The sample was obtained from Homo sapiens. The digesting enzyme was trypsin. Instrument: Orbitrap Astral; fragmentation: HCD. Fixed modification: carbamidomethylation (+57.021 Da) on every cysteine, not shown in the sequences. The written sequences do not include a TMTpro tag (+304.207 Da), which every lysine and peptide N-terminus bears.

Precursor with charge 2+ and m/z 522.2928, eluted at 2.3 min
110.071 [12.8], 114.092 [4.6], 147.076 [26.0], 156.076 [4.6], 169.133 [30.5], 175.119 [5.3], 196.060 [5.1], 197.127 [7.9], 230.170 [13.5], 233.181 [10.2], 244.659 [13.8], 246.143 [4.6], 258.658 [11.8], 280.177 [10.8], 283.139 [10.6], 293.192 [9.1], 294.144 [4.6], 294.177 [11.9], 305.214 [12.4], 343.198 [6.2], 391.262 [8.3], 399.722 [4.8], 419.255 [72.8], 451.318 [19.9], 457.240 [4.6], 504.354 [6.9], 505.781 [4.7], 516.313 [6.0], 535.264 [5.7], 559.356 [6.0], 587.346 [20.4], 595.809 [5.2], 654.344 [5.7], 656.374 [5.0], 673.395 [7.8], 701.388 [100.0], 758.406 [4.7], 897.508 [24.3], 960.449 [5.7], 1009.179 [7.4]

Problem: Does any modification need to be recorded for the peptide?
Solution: No modifications to list.

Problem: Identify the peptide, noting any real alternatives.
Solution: NPANPVQ
Reliability: very strong, 99%

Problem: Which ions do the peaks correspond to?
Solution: 701.39 = b4, 419.26 = b1, 169.13 = PV-CO internal, 147.08 = y1, 897.51 = b6, 587.35 = b3, 305.21 = whole tag, 283.14 = PAN internal, 391.26 = a1, 197.13 = PV internal, 673.40 = a4, 343.20 = y3, 516.31 = b2, 559.36 = a3, 457.24 = y4, 246.14 = y2

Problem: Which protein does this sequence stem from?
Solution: Haptoglobin (HP, P00738), residues 154 to 160 (other genes whose proteins hold it: 1).

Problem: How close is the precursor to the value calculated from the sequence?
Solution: Calculation gives m/z 522.2939, hence an error of -2.1 ppm.

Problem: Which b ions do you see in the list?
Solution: b1, b2, b3, b4 and b6.

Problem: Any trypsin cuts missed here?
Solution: None present.